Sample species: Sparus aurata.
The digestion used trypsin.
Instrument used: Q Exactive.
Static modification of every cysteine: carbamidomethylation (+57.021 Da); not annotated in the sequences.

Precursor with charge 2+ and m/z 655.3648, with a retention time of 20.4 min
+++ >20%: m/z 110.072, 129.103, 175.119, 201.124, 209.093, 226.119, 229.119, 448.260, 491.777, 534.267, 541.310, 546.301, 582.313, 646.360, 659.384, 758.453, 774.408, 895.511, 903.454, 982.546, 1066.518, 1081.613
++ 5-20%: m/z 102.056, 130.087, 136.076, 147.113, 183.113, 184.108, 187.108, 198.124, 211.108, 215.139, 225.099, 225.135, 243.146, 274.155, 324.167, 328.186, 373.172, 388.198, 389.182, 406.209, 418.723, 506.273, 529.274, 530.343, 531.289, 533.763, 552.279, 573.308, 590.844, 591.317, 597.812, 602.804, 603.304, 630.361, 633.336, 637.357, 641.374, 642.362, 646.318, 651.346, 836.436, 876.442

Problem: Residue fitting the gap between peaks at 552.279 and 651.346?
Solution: The difference is 99.067, which corresponds to valine (V), residue mass 99.068.

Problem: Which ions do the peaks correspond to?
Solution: 129.103 [y1-H2O], 201.124 [a2], 659.384 [y5], 229.119 [b2], 646.360 [parent-H2O²⁺], 758.453 [y6], 982.546 [y8], 491.777 [y8²⁺], 895.511 [y7], 110.072 [imm(H)], 541.310 [y9²⁺], 448.260 [y7²⁺], 546.301 [y4], 582.313 [b10²⁺], 534.267 [b5-H2O], 1081.613 [y9], 130.087 [y1-NH3], 147.113 [y1], 552.279 [b5], 211.108 [b2-H2O], 651.346 [b6], 225.099 [internal-SH], 573.308 [b10-H2O²⁺], 102.056 [a1], 590.844 [y10²⁺], 373.172 [y3-NH3], 324.167 [internal-VSH], 641.374 [y5-H2O], 642.362 [y5-NH3], 187.108 [internal-VS], 633.336 [b6-H2O], 529.274 [y4-NH3], 328.186 [b3]

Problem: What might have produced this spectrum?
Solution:
#1 EVVSHVIRQDK - confident, 99%

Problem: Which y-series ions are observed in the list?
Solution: y1, y4, y5, y6, y7, y8, y9 and y10.

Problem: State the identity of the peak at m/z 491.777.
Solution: The peak at m/z 491.777 is y8²⁺: the last 8 residues (SHVIRQDK), charge 2+.